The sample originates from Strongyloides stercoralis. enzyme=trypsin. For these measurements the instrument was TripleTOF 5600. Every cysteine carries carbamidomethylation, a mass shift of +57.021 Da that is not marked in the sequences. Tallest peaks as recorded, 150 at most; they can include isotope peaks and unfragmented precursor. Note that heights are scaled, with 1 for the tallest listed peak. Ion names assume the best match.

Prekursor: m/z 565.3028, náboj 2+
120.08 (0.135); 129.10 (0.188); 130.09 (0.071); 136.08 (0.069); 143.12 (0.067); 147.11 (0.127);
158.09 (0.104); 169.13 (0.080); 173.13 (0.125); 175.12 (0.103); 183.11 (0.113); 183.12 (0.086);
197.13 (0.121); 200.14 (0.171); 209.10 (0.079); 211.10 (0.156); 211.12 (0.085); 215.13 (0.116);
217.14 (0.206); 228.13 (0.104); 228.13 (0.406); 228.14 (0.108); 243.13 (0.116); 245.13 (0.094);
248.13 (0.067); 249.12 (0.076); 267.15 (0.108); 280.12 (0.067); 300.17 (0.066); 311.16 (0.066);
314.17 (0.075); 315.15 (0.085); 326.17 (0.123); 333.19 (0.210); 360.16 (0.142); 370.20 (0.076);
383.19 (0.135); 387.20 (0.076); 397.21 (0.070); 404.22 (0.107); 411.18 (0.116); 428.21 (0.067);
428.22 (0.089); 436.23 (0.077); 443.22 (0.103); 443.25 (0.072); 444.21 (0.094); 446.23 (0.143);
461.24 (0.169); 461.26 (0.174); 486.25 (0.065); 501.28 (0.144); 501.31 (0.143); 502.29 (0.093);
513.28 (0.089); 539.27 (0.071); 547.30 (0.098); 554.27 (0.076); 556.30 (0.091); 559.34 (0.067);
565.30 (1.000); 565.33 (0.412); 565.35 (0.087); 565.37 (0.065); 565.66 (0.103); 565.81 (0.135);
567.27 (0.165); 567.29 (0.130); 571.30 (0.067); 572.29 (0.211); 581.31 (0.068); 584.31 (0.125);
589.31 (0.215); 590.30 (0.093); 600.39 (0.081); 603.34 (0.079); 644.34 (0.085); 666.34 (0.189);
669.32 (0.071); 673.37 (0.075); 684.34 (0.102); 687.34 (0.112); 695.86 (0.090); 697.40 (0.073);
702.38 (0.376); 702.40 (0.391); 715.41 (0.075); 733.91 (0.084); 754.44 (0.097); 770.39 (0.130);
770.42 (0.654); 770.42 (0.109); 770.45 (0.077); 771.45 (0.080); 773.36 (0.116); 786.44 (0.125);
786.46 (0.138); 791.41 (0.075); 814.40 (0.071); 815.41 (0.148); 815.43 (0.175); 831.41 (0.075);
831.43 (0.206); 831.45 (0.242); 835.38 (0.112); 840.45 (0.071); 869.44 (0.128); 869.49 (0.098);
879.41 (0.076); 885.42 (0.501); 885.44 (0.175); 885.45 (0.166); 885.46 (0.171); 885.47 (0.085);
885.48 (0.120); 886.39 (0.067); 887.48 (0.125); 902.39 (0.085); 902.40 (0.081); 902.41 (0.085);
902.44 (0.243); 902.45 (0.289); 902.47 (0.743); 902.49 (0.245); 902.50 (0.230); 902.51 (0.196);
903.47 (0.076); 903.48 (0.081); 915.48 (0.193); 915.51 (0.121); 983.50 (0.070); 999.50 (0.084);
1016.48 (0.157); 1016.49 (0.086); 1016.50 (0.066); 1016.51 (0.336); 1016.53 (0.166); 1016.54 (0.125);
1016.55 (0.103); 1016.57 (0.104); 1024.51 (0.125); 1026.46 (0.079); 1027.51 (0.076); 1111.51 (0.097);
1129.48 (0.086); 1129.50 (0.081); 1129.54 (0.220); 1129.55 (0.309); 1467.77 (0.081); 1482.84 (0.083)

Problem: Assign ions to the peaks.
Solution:
y1-H2O 129.10
y1-NH3 130.09
a2 200.14
b2-NH3 211.10
b2 228.13
y2 333.19
b4-NH3 411.18
b4 428.22
y7-NH3++ 443.22
y3 461.26
precursor-H2O++ 556.30
precursor++ 565.30
y4-H2O 571.30
y4-NH3 572.29
y4 589.31
y5 702.40
y6-NH3 814.40
y6 831.43
y7-NH3 885.44
y7 902.47
b8 983.50
y8-NH3 999.50
y8 1016.51

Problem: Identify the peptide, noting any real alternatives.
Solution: LNAEIQQWK
Confidence: 99%

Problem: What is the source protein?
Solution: Myosin head (A0A0K0E2W2), residues 1378 to 1386.

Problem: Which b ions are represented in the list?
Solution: b2, b4 and b8.

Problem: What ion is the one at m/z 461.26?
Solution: m/z 461.26 is assigned as y3, that is, the last 3 residues (QWK), charge 1+.

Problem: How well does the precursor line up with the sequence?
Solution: Since the calculated m/z is 565.3037, the error works out to -1.5 ppm.